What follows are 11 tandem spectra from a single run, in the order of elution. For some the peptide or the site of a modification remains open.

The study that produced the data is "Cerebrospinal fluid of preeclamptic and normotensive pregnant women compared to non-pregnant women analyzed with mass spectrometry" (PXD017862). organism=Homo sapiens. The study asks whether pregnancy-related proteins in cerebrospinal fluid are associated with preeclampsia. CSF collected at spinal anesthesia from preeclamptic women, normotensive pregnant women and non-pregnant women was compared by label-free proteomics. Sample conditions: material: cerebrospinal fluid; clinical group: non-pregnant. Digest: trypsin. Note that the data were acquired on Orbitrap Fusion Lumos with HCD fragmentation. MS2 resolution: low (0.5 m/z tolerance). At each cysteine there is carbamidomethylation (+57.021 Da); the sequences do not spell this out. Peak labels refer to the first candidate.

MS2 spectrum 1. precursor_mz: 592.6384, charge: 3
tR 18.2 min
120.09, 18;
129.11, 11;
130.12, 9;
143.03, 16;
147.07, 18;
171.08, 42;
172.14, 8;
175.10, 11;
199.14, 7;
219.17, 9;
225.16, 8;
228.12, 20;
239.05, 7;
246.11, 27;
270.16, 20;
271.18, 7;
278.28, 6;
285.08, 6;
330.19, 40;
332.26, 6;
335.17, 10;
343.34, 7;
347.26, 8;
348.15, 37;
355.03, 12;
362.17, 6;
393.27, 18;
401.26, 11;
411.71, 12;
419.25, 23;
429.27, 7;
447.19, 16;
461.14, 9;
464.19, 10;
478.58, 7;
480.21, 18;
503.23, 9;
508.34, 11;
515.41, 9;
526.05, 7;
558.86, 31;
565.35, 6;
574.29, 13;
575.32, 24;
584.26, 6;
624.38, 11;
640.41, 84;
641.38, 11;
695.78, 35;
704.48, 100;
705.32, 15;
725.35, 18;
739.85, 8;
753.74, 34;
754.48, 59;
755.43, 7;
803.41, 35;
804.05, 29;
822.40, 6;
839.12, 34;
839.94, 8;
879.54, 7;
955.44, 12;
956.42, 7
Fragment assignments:
ion	m/z
y12^2+	704.48
y11^2+	640.41
b2	171.08
y14^2+	803.41
y13^2+	753.74
y15^2+	839.12
y10^2+	558.86
b3	270.16
b5-NH3	480.21
a2	143.03
y8-NH3	955.44
y3	401.26
y1	175.10
y13^3+	503.23
y9^2+	515.41
y8-NH3 isotope	956.42
y5^2+	343.34
Sequences that fit:
1) VAVVQYSGTGQ[+0.9840]QRPER (confidence 60%)
2) VAVVQYSGTGQQ[+0.9840]RPER (confidence 35%)

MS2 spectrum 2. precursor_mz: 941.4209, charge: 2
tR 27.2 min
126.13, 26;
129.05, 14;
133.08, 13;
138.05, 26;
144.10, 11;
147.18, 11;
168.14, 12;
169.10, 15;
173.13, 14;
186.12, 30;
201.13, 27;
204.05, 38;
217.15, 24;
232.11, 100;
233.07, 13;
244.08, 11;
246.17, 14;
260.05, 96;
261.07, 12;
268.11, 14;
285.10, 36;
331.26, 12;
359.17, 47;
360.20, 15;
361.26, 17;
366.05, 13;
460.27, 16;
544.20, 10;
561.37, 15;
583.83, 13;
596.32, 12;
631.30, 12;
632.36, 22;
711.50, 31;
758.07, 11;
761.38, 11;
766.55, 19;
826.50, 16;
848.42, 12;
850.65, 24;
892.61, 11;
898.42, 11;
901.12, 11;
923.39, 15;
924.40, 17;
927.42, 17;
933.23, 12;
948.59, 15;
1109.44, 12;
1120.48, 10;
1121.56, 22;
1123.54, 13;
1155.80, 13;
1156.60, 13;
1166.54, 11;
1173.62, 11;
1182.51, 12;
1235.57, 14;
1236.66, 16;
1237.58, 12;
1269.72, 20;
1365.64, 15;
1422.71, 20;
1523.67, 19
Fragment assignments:
ion	m/z
a2	232.11
b2	260.05
b3	359.17
y11	1121.56
y6	632.36
y14	1422.71
y15	1523.67
y3	361.26
y12	1236.66
b4 or y4	460.27
y5	561.37
b3 isotope	360.20
y13	1365.64
y1-H2O	129.05
y2	246.17
a1	133.08
y8	848.42
a3	331.26
y12 isotope	1237.58
b7 or y7	761.38
y1	147.18
Sequences that fit:
1) CVVTGEDGSESEATVN[+0.9840]VK (confidence 95%)

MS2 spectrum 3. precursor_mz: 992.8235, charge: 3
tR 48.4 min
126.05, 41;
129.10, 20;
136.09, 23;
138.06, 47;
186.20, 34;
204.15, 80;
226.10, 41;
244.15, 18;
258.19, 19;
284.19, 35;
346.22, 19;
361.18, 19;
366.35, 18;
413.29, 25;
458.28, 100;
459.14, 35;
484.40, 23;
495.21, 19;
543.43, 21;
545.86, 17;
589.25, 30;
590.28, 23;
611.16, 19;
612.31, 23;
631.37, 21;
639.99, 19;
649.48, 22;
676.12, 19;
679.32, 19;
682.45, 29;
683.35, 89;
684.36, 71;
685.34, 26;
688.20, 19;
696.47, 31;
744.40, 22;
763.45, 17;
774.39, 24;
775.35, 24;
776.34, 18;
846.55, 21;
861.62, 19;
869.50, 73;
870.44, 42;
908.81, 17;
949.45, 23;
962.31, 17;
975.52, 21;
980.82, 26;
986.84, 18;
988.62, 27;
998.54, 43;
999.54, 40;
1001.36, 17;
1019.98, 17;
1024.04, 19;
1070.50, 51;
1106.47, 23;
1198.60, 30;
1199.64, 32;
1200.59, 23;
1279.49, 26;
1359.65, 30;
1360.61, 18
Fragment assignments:
ion	m/z
y4	458.28
y6	684.36
y10	1070.50
y8	870.44
b2	226.10
y4 isotope	459.14
y11	1199.64
b14^2+	696.47
y6 isotope	685.34
b7	774.39
y11 isotope	1200.59
imm(Y)	136.09
b11	1106.47
y1-H2O	129.10
y3	361.18
b5-NH3	495.21
b13^2+	639.99
prec-H2O^3+	986.84
Sequences that fit:
1) KPQSAVYSTGSN[+0.9840]GILLCEAEGEPQ[+0.9840]PTIK (confidence 85%)

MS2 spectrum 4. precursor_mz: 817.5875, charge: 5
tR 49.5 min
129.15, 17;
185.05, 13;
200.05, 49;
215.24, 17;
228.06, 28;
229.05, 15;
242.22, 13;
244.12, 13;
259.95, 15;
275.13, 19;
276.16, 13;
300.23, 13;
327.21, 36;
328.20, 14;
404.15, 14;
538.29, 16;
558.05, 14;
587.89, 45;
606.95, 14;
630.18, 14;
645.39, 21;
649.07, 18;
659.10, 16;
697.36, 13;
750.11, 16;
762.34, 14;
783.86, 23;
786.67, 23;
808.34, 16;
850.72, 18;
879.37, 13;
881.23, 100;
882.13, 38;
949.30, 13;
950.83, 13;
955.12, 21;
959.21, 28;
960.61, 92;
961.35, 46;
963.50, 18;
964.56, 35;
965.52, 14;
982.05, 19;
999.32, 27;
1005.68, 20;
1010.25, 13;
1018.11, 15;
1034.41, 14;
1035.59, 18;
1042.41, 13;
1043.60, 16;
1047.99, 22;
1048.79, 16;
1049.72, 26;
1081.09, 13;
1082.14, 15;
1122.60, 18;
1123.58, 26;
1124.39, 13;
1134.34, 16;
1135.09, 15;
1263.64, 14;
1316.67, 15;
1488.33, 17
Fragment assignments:
ion	m/z
y15^2+	881.23
a2	200.05
b3	327.21
b2	228.06
y17^2+	959.21
y26^3+	999.32
y13^2+	783.86
y9	1122.60
y11^2+	659.10
y5-NH3	538.29
y11	1316.67
b17-H2O^2+	1018.11
y22^2+	1263.64
b6-NH3	697.36
Sequences that fit:
1) NLVINCEVFDPQEHEN[+0.9840]IN[+0.9840]GVPPHLGHPFHWGGHER (confidence 30%)
2) NLVINCEVFDPQ[+0.9840]EHENIN[+0.9840]GVPPHLGHPFHWGGHER (confidence 15%)
3) NLVIN[+0.9840]CEVFDPQEHENINGVPPHLGHPFHWGGHER at M+1 (confidence 10%)
4) NLVIN[+0.9840]CEVFDPQEHENIN[+0.9840]GVPPHLGHPFHWGGHER (confidence 5%)

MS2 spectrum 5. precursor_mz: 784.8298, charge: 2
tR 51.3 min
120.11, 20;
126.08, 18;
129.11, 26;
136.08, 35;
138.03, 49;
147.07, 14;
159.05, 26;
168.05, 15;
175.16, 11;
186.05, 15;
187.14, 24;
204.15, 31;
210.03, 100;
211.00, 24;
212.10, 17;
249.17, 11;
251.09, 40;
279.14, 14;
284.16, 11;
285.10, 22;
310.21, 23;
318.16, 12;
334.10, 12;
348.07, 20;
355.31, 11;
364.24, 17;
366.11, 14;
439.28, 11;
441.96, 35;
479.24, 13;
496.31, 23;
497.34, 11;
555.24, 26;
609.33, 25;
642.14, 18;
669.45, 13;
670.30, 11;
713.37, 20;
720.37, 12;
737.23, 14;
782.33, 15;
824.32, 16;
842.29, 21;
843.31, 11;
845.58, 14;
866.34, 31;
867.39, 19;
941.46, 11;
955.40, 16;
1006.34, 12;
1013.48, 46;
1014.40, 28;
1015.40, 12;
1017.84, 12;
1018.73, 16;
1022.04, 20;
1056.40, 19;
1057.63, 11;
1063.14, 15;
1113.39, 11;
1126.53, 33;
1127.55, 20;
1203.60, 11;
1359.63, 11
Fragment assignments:
ion	m/z
a2	251.09
imm(Y)	136.08
y2	204.15
y1-H2O	129.11
y2-NH3	187.14
y7	842.29
imm(F)	120.11
b3-H2O	348.07
y6	713.37
y9	1056.40
y5	642.14
y3	364.24
y7-H2O	824.32
y8	955.40
y2-H2O	186.05
y1	147.07
b3	366.11
b2	279.14
y4	479.24
y10	1203.60
y7 isotope	843.31
Sequences that fit:
1) DYSFTIQ[+0.9840]AYDCGK (confidence 99%)

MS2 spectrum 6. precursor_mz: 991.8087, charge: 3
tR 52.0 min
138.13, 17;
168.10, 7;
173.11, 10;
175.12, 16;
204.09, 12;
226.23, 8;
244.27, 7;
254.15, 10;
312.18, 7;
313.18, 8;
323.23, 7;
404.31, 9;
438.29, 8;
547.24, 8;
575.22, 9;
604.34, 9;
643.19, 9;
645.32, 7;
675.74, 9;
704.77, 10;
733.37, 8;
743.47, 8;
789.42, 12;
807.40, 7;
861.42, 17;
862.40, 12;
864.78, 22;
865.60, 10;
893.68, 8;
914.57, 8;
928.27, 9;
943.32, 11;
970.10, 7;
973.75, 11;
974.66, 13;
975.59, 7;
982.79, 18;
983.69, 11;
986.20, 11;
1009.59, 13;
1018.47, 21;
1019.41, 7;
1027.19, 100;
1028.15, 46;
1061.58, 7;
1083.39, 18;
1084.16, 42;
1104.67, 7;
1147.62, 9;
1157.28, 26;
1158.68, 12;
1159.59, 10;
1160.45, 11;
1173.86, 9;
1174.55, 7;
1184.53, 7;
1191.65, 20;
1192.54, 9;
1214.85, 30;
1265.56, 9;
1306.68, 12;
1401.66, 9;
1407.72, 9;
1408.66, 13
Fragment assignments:
ion	m/z
y19^2+	1027.19
y22^2+	1214.85
y21^2+	1157.28
y15^2+	864.78
y10	1191.65
y20^2+	1083.39
y7	861.42
y1	175.12
y11	1306.68
b7-H2O	789.42
y7 isotope	862.40
y17^2+	943.32
a2	173.11
y10 isotope	1192.54
y12	1407.72
y5	604.34
y23^2+	1265.56
b6-NH3	643.19
y3	404.31
y16^2+	914.57
y6	733.37
y9	1104.67
b3-H2O	312.18
y10-NH3	1174.55
b7	807.40
Sequences that fit:
1) LSENTDFLAPGVSSFTDSN[+0.9840]QQESITKR at M+1 (confidence 85%)

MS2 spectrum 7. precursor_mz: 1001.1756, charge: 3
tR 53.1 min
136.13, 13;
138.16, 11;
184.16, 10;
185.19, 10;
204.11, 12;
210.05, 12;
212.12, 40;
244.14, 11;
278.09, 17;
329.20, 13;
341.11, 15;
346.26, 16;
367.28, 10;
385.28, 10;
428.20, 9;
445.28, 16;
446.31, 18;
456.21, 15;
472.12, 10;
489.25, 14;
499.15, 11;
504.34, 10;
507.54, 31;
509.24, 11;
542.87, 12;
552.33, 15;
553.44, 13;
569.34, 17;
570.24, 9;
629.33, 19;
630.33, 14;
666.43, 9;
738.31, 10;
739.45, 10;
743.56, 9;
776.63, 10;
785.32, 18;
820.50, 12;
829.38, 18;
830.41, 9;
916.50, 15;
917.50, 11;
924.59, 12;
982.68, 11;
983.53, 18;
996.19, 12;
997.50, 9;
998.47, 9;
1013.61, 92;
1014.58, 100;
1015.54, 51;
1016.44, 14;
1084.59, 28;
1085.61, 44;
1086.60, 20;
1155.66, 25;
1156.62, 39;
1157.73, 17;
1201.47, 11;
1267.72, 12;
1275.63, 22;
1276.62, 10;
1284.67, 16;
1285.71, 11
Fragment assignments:
ion	m/z
y10	1014.58
y11	1085.61
y12	1156.62
y4	446.31
b7	829.38
b2	278.09
y12 isotope	1157.73
y13	1284.67
b8	916.50
b4	489.25
y6	630.33
y3-H2O	329.20
imm(Y)	136.13
y13-NH3	1267.72
b11	1201.47
y9	917.50
y13 isotope	1285.71
b9-H2O or y10-NH3	997.50
y7	743.56
Sequences that fit:
1) YNPNPDQSVSVTVTTNQAAPSSIALVQ[+0.9840]AK (confidence 30%)
2) YNPNPDQ[+0.9840]SVSVTVTTNQAAPSSIALVQAK (confidence 10%)

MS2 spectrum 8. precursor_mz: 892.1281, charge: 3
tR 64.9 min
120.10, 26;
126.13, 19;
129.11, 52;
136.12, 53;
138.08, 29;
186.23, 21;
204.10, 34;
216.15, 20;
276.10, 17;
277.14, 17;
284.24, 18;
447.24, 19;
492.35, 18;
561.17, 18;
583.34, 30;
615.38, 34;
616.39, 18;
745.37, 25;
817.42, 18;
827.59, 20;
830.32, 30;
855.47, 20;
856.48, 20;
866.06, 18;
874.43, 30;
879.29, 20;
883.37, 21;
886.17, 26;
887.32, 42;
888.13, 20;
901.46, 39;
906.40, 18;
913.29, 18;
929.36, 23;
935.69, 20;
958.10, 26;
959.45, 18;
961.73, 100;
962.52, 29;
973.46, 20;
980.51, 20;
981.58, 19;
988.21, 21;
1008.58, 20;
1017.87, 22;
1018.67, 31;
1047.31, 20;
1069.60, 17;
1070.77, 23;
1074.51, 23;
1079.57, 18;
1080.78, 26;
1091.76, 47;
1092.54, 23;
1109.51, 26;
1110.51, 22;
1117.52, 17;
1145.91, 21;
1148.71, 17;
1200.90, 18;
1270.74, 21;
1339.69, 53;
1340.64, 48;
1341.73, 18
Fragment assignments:
ion	m/z
y17^2+	961.73
y11	1339.69
imm(Y)	136.12
y11 isotope	1340.64
y19^2+	1091.76
y5	615.38
imm(F)	120.10
prec-H2O^3+	886.17
b17^2+	929.36
y8	980.51
y15^2+	855.47
b3	216.15
y9	1079.57
b5	492.35
y16^2+	913.29
y5 isotope	616.39
y7	817.42
b22^2+	1200.90
b20-H2O^2+	1069.60
b11-H2O	1117.52
Sequences that fit:
1) SGAYLFLPDGNAKPYVYTTPPFVR at M+1 (confidence 80%)
2) SGAYLFLPDGN[+0.9840]AKPYVYTTPPFVR (confidence 5%)

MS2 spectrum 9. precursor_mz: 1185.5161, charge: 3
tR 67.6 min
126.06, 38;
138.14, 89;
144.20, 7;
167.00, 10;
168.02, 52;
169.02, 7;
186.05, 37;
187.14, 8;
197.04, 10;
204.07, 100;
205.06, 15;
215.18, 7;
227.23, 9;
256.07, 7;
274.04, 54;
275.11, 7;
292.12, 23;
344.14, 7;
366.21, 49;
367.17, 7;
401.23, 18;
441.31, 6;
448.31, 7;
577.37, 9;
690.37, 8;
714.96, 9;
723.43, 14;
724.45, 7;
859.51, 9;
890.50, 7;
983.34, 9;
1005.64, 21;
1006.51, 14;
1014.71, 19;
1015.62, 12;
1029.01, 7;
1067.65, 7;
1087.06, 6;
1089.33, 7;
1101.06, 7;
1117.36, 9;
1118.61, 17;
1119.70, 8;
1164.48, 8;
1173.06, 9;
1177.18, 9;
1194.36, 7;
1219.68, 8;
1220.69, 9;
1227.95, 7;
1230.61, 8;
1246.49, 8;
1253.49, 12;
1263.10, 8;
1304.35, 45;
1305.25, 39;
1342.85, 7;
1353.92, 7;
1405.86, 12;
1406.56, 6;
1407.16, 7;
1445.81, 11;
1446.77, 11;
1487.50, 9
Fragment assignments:
ion	m/z
y3^2+	168.02
y9	1005.64
y10	1118.61
y9 isotope	1006.51
y13^2+	723.43
y25^2+	1405.86
y13	1445.81
y13 isotope	1446.77
y5	577.37
b11	1117.36
b12	1246.49
y10 isotope	1119.70
y6	690.37
y8	890.50
y4	448.31
b4-NH3	441.31
Sequences that fit:
1) KEAEGTEEGGEEEDDEEMDPQ[+0.9840]TIDSLIELSTK (confidence 70%)
2) KEAEGTEEGGEEEDDEEMDPQTIDSLIELSTK at M+1 (confidence 15%)

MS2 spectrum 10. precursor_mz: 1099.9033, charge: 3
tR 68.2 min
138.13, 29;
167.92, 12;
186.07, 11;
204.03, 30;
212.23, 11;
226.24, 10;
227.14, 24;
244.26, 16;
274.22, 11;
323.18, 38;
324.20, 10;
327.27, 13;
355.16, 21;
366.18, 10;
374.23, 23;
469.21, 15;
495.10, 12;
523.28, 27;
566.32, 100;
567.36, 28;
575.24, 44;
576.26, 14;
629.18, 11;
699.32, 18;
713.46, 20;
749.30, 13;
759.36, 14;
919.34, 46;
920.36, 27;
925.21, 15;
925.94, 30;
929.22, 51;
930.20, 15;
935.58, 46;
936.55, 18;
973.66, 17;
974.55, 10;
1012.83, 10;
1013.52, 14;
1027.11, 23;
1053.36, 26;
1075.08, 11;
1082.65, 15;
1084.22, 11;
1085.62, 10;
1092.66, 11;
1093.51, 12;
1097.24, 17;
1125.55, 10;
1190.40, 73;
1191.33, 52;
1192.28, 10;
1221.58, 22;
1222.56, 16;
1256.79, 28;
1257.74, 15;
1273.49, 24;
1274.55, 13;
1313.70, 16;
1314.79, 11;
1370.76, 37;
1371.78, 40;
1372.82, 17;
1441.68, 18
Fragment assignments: none made
Sequences that fit: none found

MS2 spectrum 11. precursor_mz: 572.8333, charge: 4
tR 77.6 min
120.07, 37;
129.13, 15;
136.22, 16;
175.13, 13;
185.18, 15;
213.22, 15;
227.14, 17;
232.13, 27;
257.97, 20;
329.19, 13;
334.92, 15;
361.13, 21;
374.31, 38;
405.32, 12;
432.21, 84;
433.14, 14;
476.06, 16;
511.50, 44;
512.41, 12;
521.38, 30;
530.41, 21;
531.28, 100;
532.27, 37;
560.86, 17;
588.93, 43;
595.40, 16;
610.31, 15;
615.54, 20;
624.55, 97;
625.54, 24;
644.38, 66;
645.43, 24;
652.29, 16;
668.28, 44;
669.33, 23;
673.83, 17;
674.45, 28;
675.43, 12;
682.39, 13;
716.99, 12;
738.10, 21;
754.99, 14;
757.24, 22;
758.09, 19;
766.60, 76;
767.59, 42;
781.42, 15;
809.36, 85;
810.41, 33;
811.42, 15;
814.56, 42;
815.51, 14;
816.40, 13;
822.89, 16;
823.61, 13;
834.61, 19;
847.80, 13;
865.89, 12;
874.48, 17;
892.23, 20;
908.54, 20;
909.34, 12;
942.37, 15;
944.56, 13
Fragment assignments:
ion	m/z
y5	531.28
b12^2+	624.55
y4	432.21
b15^2+	766.60
y6	644.38
b15^3+	511.50
b11^2+	588.93
y8	814.56
y5 isotope	532.27
y10^2+	521.38
y2	232.13
y6 isotope	645.43
y3	361.13
b14^2+	738.10
b12-H2O^2+	615.54
b13^2+	673.83
b16^2+	822.89
y8 isotope	815.51
y4 isotope	433.14
y1	175.13
Sequences that fit:
1) LDAHKVLSALQAVQGLLVAQ[+0.9840]GR (confidence 98%)